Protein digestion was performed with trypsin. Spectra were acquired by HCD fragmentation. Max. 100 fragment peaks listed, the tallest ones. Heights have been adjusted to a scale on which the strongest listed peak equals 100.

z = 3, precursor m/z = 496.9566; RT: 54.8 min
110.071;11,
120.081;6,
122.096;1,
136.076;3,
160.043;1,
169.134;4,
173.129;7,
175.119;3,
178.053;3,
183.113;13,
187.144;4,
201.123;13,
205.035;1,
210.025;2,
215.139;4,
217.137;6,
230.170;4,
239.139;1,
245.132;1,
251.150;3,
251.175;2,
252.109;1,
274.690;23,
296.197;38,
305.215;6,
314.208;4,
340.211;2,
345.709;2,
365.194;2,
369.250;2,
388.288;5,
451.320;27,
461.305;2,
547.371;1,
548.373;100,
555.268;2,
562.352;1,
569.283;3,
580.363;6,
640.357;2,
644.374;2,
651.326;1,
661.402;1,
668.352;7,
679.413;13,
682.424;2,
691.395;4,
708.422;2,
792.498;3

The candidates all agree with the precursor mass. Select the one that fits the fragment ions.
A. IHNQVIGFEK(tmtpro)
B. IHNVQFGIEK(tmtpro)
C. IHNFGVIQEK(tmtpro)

The answer is C. Match counts for b and y ions: 4 for A, 4 for B and 7 for C.

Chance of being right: 99%
Fragment annotation: 110.07 imm. H, 120.08 imm. F, 251.15 b2, 305.22 whole tag, 345.71 y3-H2O++, 365.19 b3, 451.32 y1, 562.35 y2-H2O, 569.28 b5, 580.36 y2, 640.36 a6, 651.33 b6-NH3, 668.35 b6, 691.40 y3-NH3, 708.42 y3